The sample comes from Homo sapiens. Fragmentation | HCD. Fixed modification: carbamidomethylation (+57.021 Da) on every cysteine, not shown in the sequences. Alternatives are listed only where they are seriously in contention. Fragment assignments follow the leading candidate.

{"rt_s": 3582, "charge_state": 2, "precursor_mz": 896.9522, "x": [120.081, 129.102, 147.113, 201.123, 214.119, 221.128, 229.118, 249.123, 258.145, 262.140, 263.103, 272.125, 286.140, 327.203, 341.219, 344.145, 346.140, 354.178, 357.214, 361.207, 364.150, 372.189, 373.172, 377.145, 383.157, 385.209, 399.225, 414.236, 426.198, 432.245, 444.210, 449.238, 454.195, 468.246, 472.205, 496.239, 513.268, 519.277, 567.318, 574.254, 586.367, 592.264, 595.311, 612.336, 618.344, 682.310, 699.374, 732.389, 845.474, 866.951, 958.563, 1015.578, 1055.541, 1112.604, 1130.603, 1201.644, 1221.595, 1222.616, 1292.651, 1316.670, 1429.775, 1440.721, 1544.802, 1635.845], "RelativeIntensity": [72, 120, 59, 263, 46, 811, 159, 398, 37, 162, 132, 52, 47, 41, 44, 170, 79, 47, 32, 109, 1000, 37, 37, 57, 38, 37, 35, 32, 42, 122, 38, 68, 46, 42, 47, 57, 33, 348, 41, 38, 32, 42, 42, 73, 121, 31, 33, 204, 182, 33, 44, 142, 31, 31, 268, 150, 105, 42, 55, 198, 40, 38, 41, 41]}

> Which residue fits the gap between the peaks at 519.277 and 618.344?
Observed difference: 99.067. Matching residue: valine (V). Residue mass: 99.068.

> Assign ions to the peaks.
147.113 y1 +K; 262.140 y2 +D; 361.207 y3 +V; 432.245 y4 +A; 519.277 y5 +S; 618.344 y6 +V; 732.389 y7 +N; 845.474 y8 +L; 958.563 y9 +I; 1015.578 y10 +G; 1130.603 y11 +N(+0.98); 1201.644 y12 +A; 1316.670 y13 +D; 249.123 b2 +TF; 364.150 b3 +D; 592.264 b5 +ID; 129.102 y1-18; 414.236 y4-18; 1112.604 y11-18; 346.140 b3-18; 574.254 b5-18; 221.128 a2; 201.123 int DI-28; 214.119 int NV; 229.118 int DI; 258.145 int VSA; 263.103 int FD; 286.140 int N(+0.98)GI; 327.203 int LNV; 341.219 int ILN; 344.145 int DID; 357.214 int VSAV; 372.189 int NVSA; 373.172 int SAVD; 399.225 int N(+0.98)GIL; 120.081 F immonium

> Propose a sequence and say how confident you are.
TFDIDAN(+0.98)GILNVSAVDK, 99%

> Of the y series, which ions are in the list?
y1, y2, y3, y4, y5, y6, y7, y8, y9, y10, y11, y12 and y13.

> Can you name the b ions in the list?
b2, b3 and b5.

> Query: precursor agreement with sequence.
Compared with the calculated m/z (896.9518), the error amounts to +0.4 ppm.